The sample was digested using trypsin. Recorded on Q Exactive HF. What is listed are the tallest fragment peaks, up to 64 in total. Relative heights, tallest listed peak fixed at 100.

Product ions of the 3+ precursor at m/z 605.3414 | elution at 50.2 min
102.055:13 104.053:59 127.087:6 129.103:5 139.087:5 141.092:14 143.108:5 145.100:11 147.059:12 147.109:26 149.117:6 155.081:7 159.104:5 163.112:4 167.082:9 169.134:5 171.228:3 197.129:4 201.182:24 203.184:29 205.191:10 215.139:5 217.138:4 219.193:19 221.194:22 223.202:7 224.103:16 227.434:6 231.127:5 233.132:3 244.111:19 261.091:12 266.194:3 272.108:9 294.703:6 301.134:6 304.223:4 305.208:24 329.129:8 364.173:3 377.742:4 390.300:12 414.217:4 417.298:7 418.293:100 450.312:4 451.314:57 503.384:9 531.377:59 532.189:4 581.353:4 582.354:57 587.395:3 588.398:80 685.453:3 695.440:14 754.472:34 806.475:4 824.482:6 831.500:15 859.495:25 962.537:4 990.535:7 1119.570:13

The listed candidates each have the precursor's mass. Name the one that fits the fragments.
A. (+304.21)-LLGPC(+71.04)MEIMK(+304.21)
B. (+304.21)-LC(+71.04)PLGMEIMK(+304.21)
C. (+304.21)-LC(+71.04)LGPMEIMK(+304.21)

It is A, (+304.21)-LLGPC(+71.04)MEIMK(+304.21).

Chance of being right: 0.90
Marked peaks:
- 102.055: immonium E
- 104.053: immonium M
- 127.087: internal GP-CO
- 155.081: internal GP
- 305.208: intact tag
- 390.300: a1
- 418.293: b1
- 451.314: y1
- 503.384: a2
- 531.377: b2
- 532.189: internal PC(+71.04)ME
- 582.354: y2
- 588.398: b3
- 685.453: b4
- 695.440: y3
- 806.475: y4-H2O
- 824.482: y4
- 831.500: a5
- 859.495: b5
- 962.537: a6
- 990.535: b6
- 1119.570: b7